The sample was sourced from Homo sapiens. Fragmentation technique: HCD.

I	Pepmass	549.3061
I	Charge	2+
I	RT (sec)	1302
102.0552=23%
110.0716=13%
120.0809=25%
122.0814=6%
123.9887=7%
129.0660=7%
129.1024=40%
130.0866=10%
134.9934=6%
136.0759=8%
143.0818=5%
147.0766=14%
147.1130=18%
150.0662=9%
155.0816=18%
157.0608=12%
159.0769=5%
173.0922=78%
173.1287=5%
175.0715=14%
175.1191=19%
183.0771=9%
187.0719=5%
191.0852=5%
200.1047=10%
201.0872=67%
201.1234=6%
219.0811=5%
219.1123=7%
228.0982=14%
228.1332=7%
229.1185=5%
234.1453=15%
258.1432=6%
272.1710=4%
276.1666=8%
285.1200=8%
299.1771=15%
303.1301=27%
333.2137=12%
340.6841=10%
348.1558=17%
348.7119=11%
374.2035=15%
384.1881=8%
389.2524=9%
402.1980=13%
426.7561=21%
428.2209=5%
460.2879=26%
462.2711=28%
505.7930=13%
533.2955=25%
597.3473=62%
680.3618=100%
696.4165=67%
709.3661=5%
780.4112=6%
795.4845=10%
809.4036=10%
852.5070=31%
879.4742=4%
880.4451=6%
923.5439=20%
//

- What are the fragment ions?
  175.12 (y1+) | 276.17 (y2+) | 389.25 (y3+) | 460.29 (y4+) | 597.35 (y5+) | 299.18 (y5++) | 696.42 (y6+) | 348.71 (y6++) | 795.48 (y7+) | 852.51 (y8+) | 426.76 (y8++) | 923.54 (y9+) | 462.27 (y9++) | 505.79 (y10++) | 175.07 (b2+) | 303.13 (b4+) | 402.20 (b5+) | 709.37 (b8+) | 157.06 (b2-H2O+) | 228.10 (b3-H2O+) | 285.12 (b4-H2O+) | 384.19 (b5-H2O+) | 147.08 (a2+) | 374.20 (a5+) | 129.07 (AG internal) | 159.08 (SA internal) | 228.13 (AGV internal) | 110.07 (imm(H))

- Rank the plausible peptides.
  {"SSAGVVHAITR": "99%"}

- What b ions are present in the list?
  b2, b4, b5 and b8.

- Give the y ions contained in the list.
  y1, y2, y3, y4, y5, y6, y7, y8, y9 and y10.